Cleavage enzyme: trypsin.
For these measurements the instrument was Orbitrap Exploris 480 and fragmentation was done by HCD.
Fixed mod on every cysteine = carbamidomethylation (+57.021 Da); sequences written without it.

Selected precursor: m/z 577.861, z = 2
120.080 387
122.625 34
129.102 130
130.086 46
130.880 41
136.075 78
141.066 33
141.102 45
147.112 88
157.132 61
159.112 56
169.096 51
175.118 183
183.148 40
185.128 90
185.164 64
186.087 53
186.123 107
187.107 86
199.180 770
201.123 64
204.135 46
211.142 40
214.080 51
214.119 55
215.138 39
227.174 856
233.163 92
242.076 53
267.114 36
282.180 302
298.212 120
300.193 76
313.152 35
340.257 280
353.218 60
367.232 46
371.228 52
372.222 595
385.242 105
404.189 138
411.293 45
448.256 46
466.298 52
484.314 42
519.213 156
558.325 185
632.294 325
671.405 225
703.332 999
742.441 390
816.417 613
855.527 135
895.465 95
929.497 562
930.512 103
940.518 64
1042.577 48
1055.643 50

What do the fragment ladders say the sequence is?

From precursor m/z 577.861 and charge 2+, the neutral mass comes to 1153.707 Da.

For the y series, read from the C-terminus and start from water plus a proton (19.018):
y1 147.112: +128.094 = K
y2 204.135: +57.023 = G
y4 372.222: +168.087 = a gap that could be A + P
y6 558.325: +186.103 = a gap that could be S + V
y7 671.405: +113.080 = L/I
y8 742.441: +71.036 = A
y9 855.527: +113.086 = L/I
y11 1055.643: +200.116 = a gap that could be L/I + S, or T + V
Taking the last y ion from MH+ leaves 99.07 = V

With a proton (1.007) as the starting point, the b ladder from the N-terminus reads:
b2 187.107: +186.100 = a gap that could be S + V
b3 300.193: +113.086 = L/I
b5 484.314: +184.121 = a gap that could be A + L/I

Between the cleavages of b 187.107 and y 1055.643, by the precursor mass: 87.03 = S

Combined: VSLLAL[186.103 Da][168.087 Da]GK. These steps give only the mass of each gap. Read L as L or I.

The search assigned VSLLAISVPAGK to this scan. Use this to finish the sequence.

186.103 = SV (calculated 186.100)
168.087 = PA (calculated 168.090)
Total: 1153.707 Da calculated, 1153.707 Da from the precursor.

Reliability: 99%
Identified fragments: y1-H2O+ at 129.102 | y1-NH3+ at 130.086 | y1+ at 147.112 | a2+ at 159.112 | b2-H2O+ at 169.096 | y2-H2O+ at 186.123 | b2+ at 187.107 | y2+ at 204.135 | b3-H2O+ at 282.180 | int. LLA at 298.212 | b3+ at 300.193 | int. AISV at 371.228 | y4+ at 372.222 | int. SLLA at 385.242 | int. LLAI at 411.293 | b5-H2O+ at 466.298 | b5+ at 484.314 | y6+ at 558.325 | y7+ at 671.405 | y8+ at 742.441 | y9+ at 855.527 | y11+ at 1055.643